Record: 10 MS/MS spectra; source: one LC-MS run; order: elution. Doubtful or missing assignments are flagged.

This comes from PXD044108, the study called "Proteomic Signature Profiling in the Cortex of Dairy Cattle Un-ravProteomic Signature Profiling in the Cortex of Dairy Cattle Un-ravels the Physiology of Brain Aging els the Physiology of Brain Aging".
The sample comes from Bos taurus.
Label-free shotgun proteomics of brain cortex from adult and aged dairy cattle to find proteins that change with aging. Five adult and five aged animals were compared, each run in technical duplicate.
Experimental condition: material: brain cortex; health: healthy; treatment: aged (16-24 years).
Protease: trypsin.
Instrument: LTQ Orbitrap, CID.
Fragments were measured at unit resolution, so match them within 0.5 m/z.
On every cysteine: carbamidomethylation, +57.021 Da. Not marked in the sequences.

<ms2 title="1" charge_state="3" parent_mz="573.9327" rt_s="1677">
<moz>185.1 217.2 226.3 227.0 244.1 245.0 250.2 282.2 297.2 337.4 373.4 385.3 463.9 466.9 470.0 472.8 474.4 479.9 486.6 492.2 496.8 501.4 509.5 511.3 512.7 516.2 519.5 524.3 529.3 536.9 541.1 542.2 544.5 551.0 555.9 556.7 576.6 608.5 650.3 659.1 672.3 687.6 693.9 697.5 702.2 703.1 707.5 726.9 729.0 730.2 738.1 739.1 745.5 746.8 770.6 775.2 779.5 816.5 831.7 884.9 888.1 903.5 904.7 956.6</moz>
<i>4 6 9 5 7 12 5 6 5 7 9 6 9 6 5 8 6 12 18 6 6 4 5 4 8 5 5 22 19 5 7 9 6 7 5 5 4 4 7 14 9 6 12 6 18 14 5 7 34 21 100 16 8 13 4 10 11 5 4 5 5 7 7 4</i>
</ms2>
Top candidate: DEASEQDKAPEEKDK at M+1
Match probability: 0.99
Backbone bonds with an ion: 6 of 14; Protein's organism: Bos taurus; Observed mass: 1718.776 Da (M+1 peak)
Fragment ions:
738.1  y13++
729.0  y13-H2O++ or b13++
702.2  y12++
659.1  y11++
245.0  b2
775.2  b7
373.4  y6++
463.9  y8-H2O++
745.5  y6
472.8  y8++
244.1  y2-H2O
903.5  b8
816.5  y7

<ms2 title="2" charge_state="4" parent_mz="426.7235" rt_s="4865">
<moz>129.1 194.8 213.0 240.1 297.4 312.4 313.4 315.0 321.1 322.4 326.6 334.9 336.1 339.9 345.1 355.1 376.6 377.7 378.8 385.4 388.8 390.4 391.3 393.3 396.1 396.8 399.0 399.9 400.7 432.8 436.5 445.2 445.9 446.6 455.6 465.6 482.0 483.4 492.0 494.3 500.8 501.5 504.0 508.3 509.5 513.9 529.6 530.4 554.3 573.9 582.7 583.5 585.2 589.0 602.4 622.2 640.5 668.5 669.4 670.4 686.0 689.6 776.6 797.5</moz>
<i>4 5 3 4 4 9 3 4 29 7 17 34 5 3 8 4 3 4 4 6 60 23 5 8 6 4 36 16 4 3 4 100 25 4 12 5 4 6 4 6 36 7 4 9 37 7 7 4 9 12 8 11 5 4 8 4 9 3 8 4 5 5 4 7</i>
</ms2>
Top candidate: EKN(+0.98)QWQLSADDLKK
Match probability: 0.65
Other contenders: EKNQ(+0.98)WQLSADDLKK - 0.20; EKNQWQ(+0.98)LSADDLKK - 0.05
Protein's organism: Bos taurus; Observed mass: 1702.865 Da
Fragment ions, taking the likeliest candidate:
445.2  y8++
388.8  y7++
509.5  y9++
455.6  b7-H2O++
508.3  b8++
669.4  b5-H2O
602.4  y10++
240.1  b2-H2O

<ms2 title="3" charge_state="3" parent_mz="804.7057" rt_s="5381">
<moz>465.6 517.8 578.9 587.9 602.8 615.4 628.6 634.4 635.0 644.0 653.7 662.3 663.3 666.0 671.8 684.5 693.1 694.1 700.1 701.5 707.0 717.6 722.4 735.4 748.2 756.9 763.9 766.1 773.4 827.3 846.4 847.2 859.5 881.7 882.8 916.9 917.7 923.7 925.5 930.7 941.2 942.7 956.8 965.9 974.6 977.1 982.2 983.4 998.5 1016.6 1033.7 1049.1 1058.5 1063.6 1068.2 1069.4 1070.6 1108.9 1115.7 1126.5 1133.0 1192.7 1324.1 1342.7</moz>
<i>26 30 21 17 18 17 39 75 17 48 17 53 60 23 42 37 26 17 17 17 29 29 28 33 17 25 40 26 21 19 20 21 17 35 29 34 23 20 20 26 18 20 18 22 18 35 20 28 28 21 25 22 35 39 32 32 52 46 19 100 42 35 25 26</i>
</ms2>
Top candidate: KIAELEEEQSQGSTTNSDWMK at M+1
Match probability: 0.85
Other contenders: something unlisted - 0.15
Backbone bonds with an ion: 9 of 20; Protein's organism: Bos taurus; Observed mass: 2411.095 Da (M+1 peak)
Fragment ions:
1126.5  y10
1070.6  b9
1133.0  b20++
684.5  b6
916.9  b17++
735.4  y13++
1069.4  y9
1342.7  b12
766.1  b14++
756.9  b14-H2O++
942.7  b8
925.5  b8-NH3
974.6  b18++

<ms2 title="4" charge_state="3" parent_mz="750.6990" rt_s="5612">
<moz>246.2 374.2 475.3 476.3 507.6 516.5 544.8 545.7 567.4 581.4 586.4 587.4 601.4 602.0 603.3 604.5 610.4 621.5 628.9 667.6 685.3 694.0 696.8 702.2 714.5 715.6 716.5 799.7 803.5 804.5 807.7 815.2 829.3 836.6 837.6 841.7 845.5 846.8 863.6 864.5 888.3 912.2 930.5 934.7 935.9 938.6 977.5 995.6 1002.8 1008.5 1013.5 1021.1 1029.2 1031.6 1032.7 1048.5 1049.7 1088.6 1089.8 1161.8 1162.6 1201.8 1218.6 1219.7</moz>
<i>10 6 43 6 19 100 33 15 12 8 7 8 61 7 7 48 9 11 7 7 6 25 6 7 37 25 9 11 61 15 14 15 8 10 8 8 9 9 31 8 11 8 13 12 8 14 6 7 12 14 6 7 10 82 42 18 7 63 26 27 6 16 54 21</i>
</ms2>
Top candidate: AYKEELEGQ(+0.98)LGPMAQETQAR
Match probability: 0.55
Other contenders: AYKEELEGQLGPMAQETQAR at M+1 - 0.35
Observed mass: 2249.075 Da
Fragment ions, taking the likeliest candidate:
516.5  y9++
1031.6  y9
1088.6  y10
803.5  y7
601.4  y11++
604.5  y5
475.3  y4
1032.7  y9 13C
714.5  y6-H2O
544.8  y10++
863.6  b7
1201.8  y11
815.2  b15-H2O++ or y15++
804.5  y7 13C
1008.5  y18++
934.7  y8
621.5  b5
246.2  y2
610.4  b11++
845.5  b7-H2O
864.5  b7 13C
587.4  y5-NH3
603.3  b5-H2O
586.4  y5-H2O
1013.5  y9-H2O
476.3  y4 13C

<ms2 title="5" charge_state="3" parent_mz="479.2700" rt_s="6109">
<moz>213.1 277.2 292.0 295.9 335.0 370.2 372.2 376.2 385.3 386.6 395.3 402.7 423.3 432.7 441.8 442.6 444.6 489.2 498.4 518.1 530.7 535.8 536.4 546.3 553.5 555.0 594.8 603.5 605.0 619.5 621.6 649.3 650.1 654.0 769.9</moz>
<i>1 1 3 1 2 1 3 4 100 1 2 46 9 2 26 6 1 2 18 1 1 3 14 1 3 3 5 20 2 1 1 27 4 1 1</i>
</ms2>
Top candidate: ETPILITN(+0.98)GLHAR
Match probability: 0.98
Backbone bonds with an ion: 6 of 12; Protein's organism: Bos taurus; Observed mass: 1434.788 Da
Fragment ions:
385.3  y7++
402.7  y11+++
649.3  b6-H2O
441.8  y8++
603.5  y11++
498.4  y9++
536.4  b5-H2O or y5-NH3
423.3  b4-H2O
650.1  b6-H2O 13C
555.0  y10++
553.5  y5
432.7  y8-H2O++

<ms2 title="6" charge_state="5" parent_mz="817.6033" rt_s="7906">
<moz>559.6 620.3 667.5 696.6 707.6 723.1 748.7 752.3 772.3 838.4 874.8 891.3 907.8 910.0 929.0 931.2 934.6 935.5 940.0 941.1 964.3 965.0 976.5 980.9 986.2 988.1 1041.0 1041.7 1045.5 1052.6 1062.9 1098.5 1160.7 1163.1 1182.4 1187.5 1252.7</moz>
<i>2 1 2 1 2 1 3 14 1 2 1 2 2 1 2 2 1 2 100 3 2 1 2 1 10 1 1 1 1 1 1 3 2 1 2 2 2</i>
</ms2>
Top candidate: AASVPVEFQEHHLSEVQNMASEEKLEQVLSSMKENK at M+1
Match probability: 0.30
Other contenders: AASVPVEFQEHHLSEVQN(+0.98)MASEEKLEQVLSSMKENK - 0.15; something unlisted - 0.55
Observed mass: 4082.980 Da (M+1 peak)
Fragment ions, taking the likeliest candidate:
940.0  y16++
1098.5  y19++

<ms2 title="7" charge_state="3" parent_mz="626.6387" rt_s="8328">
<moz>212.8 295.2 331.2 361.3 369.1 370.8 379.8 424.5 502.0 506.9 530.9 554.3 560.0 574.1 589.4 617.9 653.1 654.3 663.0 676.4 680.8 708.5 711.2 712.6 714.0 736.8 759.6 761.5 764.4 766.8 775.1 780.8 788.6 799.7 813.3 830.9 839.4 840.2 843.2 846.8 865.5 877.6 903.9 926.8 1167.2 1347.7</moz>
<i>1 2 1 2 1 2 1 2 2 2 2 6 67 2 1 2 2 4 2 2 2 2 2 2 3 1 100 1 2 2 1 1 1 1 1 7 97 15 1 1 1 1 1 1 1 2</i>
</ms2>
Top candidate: not identified
Observed mass: 1876.894 Da

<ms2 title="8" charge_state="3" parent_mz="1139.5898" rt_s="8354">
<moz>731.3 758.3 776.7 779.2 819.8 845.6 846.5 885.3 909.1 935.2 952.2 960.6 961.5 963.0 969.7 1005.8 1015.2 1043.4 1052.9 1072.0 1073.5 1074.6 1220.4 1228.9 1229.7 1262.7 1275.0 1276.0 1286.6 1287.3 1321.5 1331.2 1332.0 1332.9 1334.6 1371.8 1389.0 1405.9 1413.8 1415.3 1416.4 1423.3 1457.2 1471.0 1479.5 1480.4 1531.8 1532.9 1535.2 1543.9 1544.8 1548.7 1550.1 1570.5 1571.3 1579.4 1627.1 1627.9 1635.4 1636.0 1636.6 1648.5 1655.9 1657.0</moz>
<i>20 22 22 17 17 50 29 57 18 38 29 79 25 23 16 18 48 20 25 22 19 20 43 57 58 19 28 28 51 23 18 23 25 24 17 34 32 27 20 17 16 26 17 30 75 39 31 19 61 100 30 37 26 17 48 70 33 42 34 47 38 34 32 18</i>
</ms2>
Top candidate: LQ(+0.98)AEGHLCPSPAPVVVIVCGGNSIDSGELQALK
Match probability: 0.50
Other contenders: something unlisted - 0.50
Observed mass: 3415.748 Da
Fragment ions:
1543.9  b30++
960.6  y9
1579.4  b31++
1286.6  b25++
845.6  y8
1015.2  b19++
1636.0  b32++
935.2  b18++
1548.7  y15
1389.0  y14
846.5  y8 13C
1275.0  y12
1423.3  b28++
961.5  y9 13C
1072.0  b21++
758.3  y7
1073.5  y10
1262.7  b12
1321.5  b26-H2O++
1334.6  y26++
1570.5  b31-H2O++

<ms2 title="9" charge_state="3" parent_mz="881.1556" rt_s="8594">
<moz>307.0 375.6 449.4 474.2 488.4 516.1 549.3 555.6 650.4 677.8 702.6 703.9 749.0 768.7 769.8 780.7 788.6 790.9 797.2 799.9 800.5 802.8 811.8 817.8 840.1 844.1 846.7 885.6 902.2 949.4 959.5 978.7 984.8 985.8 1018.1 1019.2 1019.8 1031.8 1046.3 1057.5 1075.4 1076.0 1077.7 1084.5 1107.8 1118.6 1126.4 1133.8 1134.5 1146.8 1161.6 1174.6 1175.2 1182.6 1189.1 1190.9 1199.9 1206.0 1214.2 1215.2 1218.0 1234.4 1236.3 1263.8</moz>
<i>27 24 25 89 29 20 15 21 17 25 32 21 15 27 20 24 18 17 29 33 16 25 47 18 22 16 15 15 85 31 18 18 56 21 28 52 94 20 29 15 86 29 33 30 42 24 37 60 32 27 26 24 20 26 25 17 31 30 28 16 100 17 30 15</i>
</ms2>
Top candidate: DFIDSVLVKVISPKNSPPTIVQDK at M+2
Match probability: 0.45
Other contenders: DFIDSVLVKVISPKN(+0.98)SPPTIVQDK at M+1 - 0.30; something unlisted - 0.25
Observed mass: 2640.445 Da (M+2 peak)
Fragment ions, taking the likeliest candidate:
1019.8  b19++
1075.4  y20++
984.8  y9
811.8  y15++
1076.0  b20++
449.4  y8++
985.8  y9 13C
1031.8  y19++
800.5  y7

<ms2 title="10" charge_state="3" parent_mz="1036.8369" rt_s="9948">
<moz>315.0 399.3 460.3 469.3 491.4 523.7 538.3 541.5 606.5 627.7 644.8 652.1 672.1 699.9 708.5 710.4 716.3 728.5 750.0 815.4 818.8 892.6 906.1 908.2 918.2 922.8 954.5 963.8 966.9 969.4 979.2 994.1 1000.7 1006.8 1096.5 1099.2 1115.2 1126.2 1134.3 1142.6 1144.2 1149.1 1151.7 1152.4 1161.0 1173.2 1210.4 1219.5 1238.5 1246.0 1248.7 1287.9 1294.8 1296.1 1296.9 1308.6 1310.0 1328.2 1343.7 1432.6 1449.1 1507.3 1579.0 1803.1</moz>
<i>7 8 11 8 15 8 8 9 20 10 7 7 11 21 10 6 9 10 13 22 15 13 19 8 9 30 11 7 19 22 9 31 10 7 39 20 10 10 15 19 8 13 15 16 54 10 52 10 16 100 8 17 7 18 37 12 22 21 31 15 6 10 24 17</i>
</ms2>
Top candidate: MN(+0.98)GTLTAVESFLTISSGPEGLCVHDGTWK
Match probability: 0.65
Other contenders: MNGTLTAVESFLTISSGPEGLCVHDGTWK at M+1 - 0.20
Protein's organism: Bos taurus; Observed mass: 3107.489 Da
Fragment ions, taking the likeliest candidate:
1246.0  y23++
1161.0  y21++
1210.4  y22++
1096.5  y20++
1343.7  y25-H2O++
922.8  y17++
1310.0  b25++
969.4  b19++
815.4  y15++
699.9  y12++
606.5  y5
1296.1  y24++
1152.4  b11
1151.7  y21-H2O++
1134.3  b22++
491.4  y4
728.5  y13++
918.2  b9
979.2  y18++
1248.7  b12-NH3
315.0  y2-H2O